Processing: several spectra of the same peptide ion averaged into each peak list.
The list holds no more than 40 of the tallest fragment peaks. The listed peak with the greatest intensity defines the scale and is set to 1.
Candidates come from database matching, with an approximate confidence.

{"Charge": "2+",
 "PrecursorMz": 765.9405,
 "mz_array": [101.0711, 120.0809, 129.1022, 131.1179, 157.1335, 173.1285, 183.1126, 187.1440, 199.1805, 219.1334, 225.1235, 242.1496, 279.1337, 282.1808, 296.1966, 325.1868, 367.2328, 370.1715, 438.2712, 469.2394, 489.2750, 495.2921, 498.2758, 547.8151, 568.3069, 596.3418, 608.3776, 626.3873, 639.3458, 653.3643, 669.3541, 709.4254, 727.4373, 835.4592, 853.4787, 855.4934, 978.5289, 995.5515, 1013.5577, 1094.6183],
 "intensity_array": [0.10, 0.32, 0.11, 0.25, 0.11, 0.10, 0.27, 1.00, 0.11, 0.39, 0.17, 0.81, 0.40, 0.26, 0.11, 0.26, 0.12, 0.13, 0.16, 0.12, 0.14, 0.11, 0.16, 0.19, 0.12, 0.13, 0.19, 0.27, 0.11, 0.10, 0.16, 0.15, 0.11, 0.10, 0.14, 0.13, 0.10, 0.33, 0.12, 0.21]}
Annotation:
* 219.1334 = y2
* 242.1496 = b2
* 626.3873 = b6
* 727.4373 = b7
* 855.4934 = b8
* 1013.5577 = b10
* 225.1235 = b2-NH3
* 325.1868 = b3-H2O
* 438.2712 = b4-H2O
* 495.2921 = b5-H2O
* 608.3776 = b6-H2O
* 709.4254 = b7-H2O
* 995.5515 = b10-H2O
* 1094.6183 = b11-H2O
* 101.0711 = Imm-Q
Proposed peptide: LQTLGLTQGTVVTIS
Confidence in the match: 0.90
Next best: none
Calculated monoisotopic mass: 1529.8665 Da
Intensity explained: 42%
Cleavages seen: 6 of 14
Taxon: Escherichia coli

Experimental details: Material from Escherichia coli was analysed. Fragmentation | HCD.